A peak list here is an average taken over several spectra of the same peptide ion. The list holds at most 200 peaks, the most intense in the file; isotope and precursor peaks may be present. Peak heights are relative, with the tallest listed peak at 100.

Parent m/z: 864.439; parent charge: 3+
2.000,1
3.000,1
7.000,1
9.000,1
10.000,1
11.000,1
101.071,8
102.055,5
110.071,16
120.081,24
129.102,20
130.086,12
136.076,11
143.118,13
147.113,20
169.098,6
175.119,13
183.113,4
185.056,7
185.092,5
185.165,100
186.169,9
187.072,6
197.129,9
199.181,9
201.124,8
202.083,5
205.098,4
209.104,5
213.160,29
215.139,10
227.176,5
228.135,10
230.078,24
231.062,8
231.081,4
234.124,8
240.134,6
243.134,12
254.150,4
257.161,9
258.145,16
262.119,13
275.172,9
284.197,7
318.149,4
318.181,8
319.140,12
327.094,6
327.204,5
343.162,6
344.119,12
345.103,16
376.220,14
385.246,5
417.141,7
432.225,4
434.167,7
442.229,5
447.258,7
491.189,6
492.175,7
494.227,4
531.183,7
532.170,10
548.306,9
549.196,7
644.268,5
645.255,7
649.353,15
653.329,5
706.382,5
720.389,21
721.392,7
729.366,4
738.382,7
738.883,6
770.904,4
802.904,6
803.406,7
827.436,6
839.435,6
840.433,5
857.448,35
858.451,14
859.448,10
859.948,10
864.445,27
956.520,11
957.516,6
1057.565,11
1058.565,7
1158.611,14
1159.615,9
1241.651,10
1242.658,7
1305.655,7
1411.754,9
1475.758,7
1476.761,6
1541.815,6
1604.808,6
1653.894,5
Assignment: VINDN(+0.98)FGIIEGLM(+15.99)TTVHATTATQK
Estimated probability: 0.90
Lower-ranked matches: VIN(+0.98)DNFGIIEGLM(+15.99)TTVHATTATQK (confidence 0.05)
The doubt is over which residue is modified.
Mods: deamidation on N5 and oxidation on M13
Elemental formula: C112H183N29O39S
Intensity explained: 78%
Source protein: Glyceraldehyde-3-phosphate dehydrogenase A (gapA, P0A9B2)
Species: Escherichia coli
What each peak is, taking the likeliest candidate: 101.071 (imm. Q); 102.055 (imm. E); 110.071 (imm. H); 120.081 (imm. F); 129.102 (y1-H2O); 130.086 (y1-NH3); 147.113 (y1); 183.113 (internal-TV-H2O); 185.165 (a2); 186.169 (a2 isotope); 187.072 (internal-EG); 199.181 (internal-II-CO); 201.124 (internal-TV); 202.083 (internal-ND-CO); 205.098 (internal-FG); 209.104 (internal-HA); 213.160 (b2); 215.139 (internal-IE-CO); 227.176 (internal-II); 228.135 (internal-IN); 230.078 (internal-ND); 231.062 (internal-DN(+0.98)); 231.081 (internal-ND isotope); 243.134 (internal-IE); 257.161 (y2-H2O); 258.145 (y2-NH3); 275.172 (y2); 284.197 (internal-GII); 318.149 (internal-GLM(+15.99)); 318.181 (internal-FGI); 327.204 (b3); 343.162 (internal-IND); 345.103 (internal-NDN(+0.98)); 376.220 (y3); 442.229 (b4); 447.258 (y4); 492.175 (internal-NDN(+0.98)F); 548.306 (y5); 649.353 (y6); 653.329 (y12 2+); 706.382 (y14-CH4SO 2+); 720.389 (y7); 721.392 (y7 isotope); 738.382 (y14 2+); 738.883 (y14 2+ isotope); 770.904 (y15-CH4SO 2+); 802.904 (y15 2+); 803.406 (y15 2+ isotope); 839.435 (y8-H2O); 840.433 (y8-H2O isotope); 857.448 (y8); 858.451 (y8 isotope); 859.448 (y8 2nd isotope); 864.445 (prec 3+); 956.520 (y9); 957.516 (y9 isotope); 1057.565 (y10); 1058.565 (y10 isotope); 1158.611 (y11); 1159.615 (y11 isotope); 1241.651 (y12-CH4SO); 1242.658 (y12-CH4SO isotope); 1305.655 (y12); 1411.754 (y14-CH4SO); 1475.758 (y14); 1476.761 (y14 isotope); 1604.808 (y15); 1653.894 (y16-CH4SO)

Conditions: Species sampled: Escherichia coli. MS/MS fragmentation: HCD.